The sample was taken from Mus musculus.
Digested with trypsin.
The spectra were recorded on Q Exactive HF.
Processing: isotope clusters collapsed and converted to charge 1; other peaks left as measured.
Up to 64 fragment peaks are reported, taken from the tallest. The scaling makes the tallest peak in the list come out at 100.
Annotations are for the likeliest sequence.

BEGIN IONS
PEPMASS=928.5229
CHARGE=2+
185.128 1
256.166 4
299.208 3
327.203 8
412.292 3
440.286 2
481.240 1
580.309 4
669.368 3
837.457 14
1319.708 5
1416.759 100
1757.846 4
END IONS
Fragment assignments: y7 = 669.368, y9 = 837.457, y15 = 1319.708, y16 = 1416.759, b2 = 185.128, b3 = 256.166, b4 = 327.203, b5 = 440.286, a4 = 299.208, a5 = 412.292, PPSGAA internal = 481.240
Best candidate: LAAALPPSGAAVPAPPSGVGR
Certainty: highly likely, 90%
Could also be: none in contention
Chemical formula: C83H138N24O24
Calculated monoisotopic mass: 1855.0316 Da
Matched intensity: 95%
Backbone bonds with an ion: 7 of 20
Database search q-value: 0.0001
Protein: Insulin receptor substrate 2 (Irs2, P81122)
Position in protein: 690-710
Organism: Mus musculus
Precursor neutral mass: 1855.031 Da
Order not fixed by the main ion series: L1-A2, P7-V12, P13-A14, P15-R21